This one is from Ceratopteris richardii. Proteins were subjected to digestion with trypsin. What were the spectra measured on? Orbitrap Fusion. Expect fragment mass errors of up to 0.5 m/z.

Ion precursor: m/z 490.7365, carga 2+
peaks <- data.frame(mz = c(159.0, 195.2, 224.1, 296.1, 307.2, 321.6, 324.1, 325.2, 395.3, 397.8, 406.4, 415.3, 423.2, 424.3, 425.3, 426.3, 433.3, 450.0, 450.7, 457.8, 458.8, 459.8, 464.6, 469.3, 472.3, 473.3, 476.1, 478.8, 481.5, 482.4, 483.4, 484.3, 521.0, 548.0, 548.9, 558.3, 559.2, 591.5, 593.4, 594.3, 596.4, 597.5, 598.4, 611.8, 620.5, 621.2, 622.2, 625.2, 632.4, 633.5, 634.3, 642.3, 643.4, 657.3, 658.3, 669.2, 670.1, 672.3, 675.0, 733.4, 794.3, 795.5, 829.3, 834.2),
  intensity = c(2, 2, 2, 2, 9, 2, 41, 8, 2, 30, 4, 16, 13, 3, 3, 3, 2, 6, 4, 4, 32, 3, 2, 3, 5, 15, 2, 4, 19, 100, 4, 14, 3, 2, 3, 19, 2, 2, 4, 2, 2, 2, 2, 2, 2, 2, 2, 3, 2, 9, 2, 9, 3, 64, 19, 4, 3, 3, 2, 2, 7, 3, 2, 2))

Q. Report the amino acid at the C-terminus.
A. Lysine (K)

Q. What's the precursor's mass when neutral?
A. Take the m/z, subtract 1.00728, multiply what remains by 2, and you get 979.458 Da.

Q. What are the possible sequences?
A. WHVYM[Oxidation]TK
Match probability: 99%

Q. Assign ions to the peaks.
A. 296.1 [a2], 324.1 [b2], 397.8 [y6 2+], 423.2 [b3], 424.3 [b3 isotope], 481.5 [prec-H2O 2+], 558.3 [y4], 559.2 [y4 isotope], 657.3 [y5], 658.3 [y5 isotope], 733.4 [b5], 794.3 [y6], 795.5 [y6 isotope], 834.2 [b6]

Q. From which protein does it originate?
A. Aspartate aminotransferase (KP509_20G012700, A0A8T2SEZ2), residues 425 to 431.